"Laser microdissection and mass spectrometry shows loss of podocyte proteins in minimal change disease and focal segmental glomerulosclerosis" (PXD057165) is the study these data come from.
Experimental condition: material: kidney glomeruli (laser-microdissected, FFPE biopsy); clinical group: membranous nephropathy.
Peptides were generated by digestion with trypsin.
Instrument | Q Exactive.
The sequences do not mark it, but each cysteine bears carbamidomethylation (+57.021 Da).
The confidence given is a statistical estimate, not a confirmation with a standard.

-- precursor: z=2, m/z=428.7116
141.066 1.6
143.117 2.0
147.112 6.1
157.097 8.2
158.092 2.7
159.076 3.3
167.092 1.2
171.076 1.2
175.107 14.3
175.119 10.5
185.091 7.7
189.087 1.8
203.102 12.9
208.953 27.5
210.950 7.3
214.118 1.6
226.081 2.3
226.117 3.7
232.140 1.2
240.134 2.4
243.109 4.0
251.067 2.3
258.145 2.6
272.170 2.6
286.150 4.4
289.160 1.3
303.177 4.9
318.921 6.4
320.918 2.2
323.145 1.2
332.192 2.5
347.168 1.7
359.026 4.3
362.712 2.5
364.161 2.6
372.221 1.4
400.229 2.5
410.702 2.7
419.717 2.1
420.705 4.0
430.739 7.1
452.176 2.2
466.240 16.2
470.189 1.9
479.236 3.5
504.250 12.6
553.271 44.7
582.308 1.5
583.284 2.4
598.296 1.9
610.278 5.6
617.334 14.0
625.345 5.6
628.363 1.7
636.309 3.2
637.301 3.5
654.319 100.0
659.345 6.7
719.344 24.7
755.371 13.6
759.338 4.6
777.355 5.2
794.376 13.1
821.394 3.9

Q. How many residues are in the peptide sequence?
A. It contains 7 residues.

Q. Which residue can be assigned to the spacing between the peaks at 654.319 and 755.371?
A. It works out to 101.052, which fits threonine (T) (residue mass 101.048).

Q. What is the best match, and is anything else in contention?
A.
  TTTSYQR: high

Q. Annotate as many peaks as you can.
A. 175.119 is y1 +R, 303.177 is y2 +Q, 466.240 is y3 +Y, 553.271 is y4 +S, 654.319 is y5 +T, 755.371 is y6 +T, 203.102 is b2 +TT, 158.092 is y1-NH3, 286.150 is y2-NH3, 636.309 is y5-H2O, 185.091 is b2-H2O, 175.107 is a2, 171.076 is int. TS-H2O, 189.087 is int. TS

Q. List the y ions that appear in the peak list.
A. y1, y2, y3, y4, y5 and y6.

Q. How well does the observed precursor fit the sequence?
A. Calculation gives m/z 428.7116, hence an error of 0.0 ppm.